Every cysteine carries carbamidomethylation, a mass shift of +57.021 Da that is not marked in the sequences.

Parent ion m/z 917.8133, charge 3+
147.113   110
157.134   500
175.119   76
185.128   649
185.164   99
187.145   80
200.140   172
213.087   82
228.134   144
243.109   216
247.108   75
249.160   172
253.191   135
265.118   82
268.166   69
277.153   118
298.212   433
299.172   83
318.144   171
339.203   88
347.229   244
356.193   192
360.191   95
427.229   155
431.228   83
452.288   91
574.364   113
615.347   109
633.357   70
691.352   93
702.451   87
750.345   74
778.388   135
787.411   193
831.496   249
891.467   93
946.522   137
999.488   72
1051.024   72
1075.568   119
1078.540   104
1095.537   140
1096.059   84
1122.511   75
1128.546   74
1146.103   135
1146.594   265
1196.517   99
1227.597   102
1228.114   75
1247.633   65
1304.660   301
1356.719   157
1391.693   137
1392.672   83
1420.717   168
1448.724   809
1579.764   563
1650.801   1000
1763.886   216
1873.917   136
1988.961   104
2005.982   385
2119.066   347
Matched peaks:
147.113 → y1
347.229 → y3
574.364 → y5
702.451 → y6
831.496 → y7
946.522 → y8
1075.568 → y9
1146.594 → y10
1247.633 → y11
1304.660 → y12
1391.693 → y13
1448.724 → y14
1579.764 → y15
1650.801 → y16
1763.886 → y17
2005.982 → y19
2119.066 → y20
1227.597 → y23++
185.128 → b2
298.212 → b3
633.357 → b6
1873.917 → y18-H2O
1988.961 → y19-NH3
1051.024 → y20-H2O++
615.347 → b6-H2O
157.134 → a2
200.140 → internal IN-CO
228.134 → internal IN
243.109 → internal NQ
247.108 → internal YT-H2O
249.160 → internal LY-CO
265.118 → internal YT
277.153 → internal LY
299.172 → internal AIN
356.193 → internal INQ
427.229 → internal AINQ
Possible peptides:
- ALLYTAINQLAMGSGTAEDEKNISLK [secure, 99%]
Modifications: none | Calculated mass: 2750.4160 Da | Error: +0.7 ppm | Backbone bonds with an ion: 19 of 25 | Precursor neutral mass: 2750.418 Da

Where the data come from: The biological source of the sample is Cricetulus griseus. The study asks why mutant Chinese hamster ovary cells (CHO-MG) take up less polyamine and resist the polyamine synthesis inhibitor MGBG. Label-free membrane proteomics compared four biological replicates each of wild-type CHO and CHO-MG cells, alongside genome sequencing and knockdown or complementation of ATP13A3. Conditions of this sample: strain: CHO cells; material: cells; extract: membrane fraction. Protein digestion was performed with trypsin. Measurements were performed with Q Exactive HF as the instrument. Fragments with a clear isotope pattern were recalculated as singly charged ions.